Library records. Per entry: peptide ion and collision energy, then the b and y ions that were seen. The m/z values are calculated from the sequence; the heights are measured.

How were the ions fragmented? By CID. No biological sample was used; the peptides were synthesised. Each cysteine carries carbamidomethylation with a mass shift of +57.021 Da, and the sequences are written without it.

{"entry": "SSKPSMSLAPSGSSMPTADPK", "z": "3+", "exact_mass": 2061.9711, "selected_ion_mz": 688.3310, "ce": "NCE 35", "peak_list": {"244.166": [207, "y2"], "303.166": [69, "b3"], "309.649": [11, "b6(2+)"], "314.669": [34, "y6(2+)"], "359.193": [46, "y3"], "380.189": [23, "y7(2+)"], "400.219": [57, "b4"], "409.707": [69, "b8(2+)"], "423.705": [11, "y8(2+)"], "430.230": [34, "y4"], "445.226": [161, "b9(2+)"], "467.221": [23, "y9(2+)"], "487.251": [46, "b5"], "493.752": [34, "b10(2+)"], "495.732": [23, "y10(2+)"], "531.277": [34, "y5"], "537.268": [80, "b11(2+)"], "539.248": [23, "y11(2+)"], "565.779": [80, "b12(2+)"], "587.774": [1000, "y12(2+)"], "609.295": [92, "b13(2+)"], "618.292": [80, "b6"], "623.293": [253, "y13(2+)"], "628.330": [471, "y6"], "652.811": [172, "b14(2+)"], "679.835": [437, "y14(2+)"], "705.324": [34, "b7"], "718.331": [241, "b15(2+)"], "723.351": [23, "y15(2+)"], "759.371": [253, "y7"], "766.858": [23, "b16(2+)"], "788.871": [34, "y16(2+)"], "817.382": [46, "b17(2+)"], "818.408": [207, "b8"], "832.387": [34, "y17(2+)"], "846.403": [172, "y8"], "852.900": [46, "b18(2+)"], "880.913": [80, "y18(2+)"], "889.445": [965, "b9"], "910.414": [506, "b19(2+)"], "933.435": [138, "y9"], "944.961": [34, "y19(2+)"], "958.940": [23, "b20(2+)"], "986.498": [23, "b10"], "988.477": [11, "y20(2+)"], "990.456": [92, "y10"], "1073.530": [23, "b11"], "1077.488": [46, "y11"], "1130.551": [23, "b12"], "1174.541": [264, "y12"]}}

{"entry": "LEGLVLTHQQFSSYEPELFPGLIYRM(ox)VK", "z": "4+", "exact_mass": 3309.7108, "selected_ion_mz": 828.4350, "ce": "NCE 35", "peak_list": {"300.155": [22, "b3"], "512.308": [44, "b5"], "526.962": [111, "y13(3+)"], "546.815": [22, "y9(2+)"], "560.311": [44, "b10(2+)"], "620.350": [44, "y10(2+)"], "625.392": [44, "b6"], "633.846": [67, "b11(2+)"], "676.892": [22, "y11(2+)"], "677.362": [44, "b12(2+)"], "712.381": [44, "y5"], "720.878": [22, "b13(2+)"], "741.413": [22, "y12(2+)"], "789.939": [1000, "y13(2+)"], "802.409": [44, "b14(2+)"], "854.461": [222, "y14(2+)"], "862.433": [89, "y21(3+)"], "863.499": [44, "b8"], "866.931": [67, "b15(2+)"], "896.116": [222, "y22(3+)"], "933.811": [444, "y23(3+)"], "935.992": [200, "y15(2+)"], "966.833": [689, "y24(3+)"], "979.978": [200, "b17(2+)"], "991.557": [44, "b9"], "1004.528": [67, "y25(3+)"], "1023.024": [111, "y17(2+)"], "1066.550": [67, "y27(3+)"], "1092.623": [22, "y9"], "1096.558": [133, "y18(2+)"], "1119.616": [44, "b10"]}}

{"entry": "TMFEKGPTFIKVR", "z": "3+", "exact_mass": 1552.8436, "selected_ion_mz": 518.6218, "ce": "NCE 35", "peak_list": {"233.095": [50, "b2"], "402.282": [30, "y3"], "459.282": [40, "y8(2+)"], "509.206": [30, "b4"], "523.329": [20, "y9(2+)"], "587.851": [50, "y10(2+)"], "661.385": [1000, "y11(2+)"], "726.905": [50, "y12(2+)"], "917.557": [30, "y8"]}}

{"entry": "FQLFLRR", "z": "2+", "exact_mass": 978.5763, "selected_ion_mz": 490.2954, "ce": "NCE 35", "peak_list": {"175.119": [600, "y1"], "276.134": [1000, "b2"], "296.190": [86, "y4(2+)"], "331.220": [86, "y2"], "352.732": [257, "y5(2+)"], "389.218": [357, "b3"], "403.240": [29, "b6(2+)"], "416.761": [314, "y6(2+)"], "444.304": [229, "y3"], "536.287": [71, "b4"], "591.373": [300, "y4"], "649.371": [29, "b5"], "704.457": [400, "y5"], "805.472": [900, "b6"], "832.515": [29, "y6"]}}

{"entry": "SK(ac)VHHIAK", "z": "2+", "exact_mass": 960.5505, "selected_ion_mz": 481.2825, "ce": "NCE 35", "peak_list": {"147.113": [130, "y1"], "218.150": [250, "y2"], "247.640": [10, "b4(2+)"], "258.145": [560, "b2"], "316.169": [10, "b5(2+)"], "331.234": [210, "y3"], "352.714": [40, "y6(2+)"], "357.213": [400, "b3"], "372.711": [130, "b6(2+)"], "408.230": [300, "b7(2+)"], "437.767": [120, "y7(2+)"], "468.293": [460, "y4"], "494.272": [250, "b4"], "605.352": [690, "y5"], "631.331": [310, "b5"], "704.420": [850, "y6"], "744.415": [580, "b6"], "815.452": [1000, "b7"]}}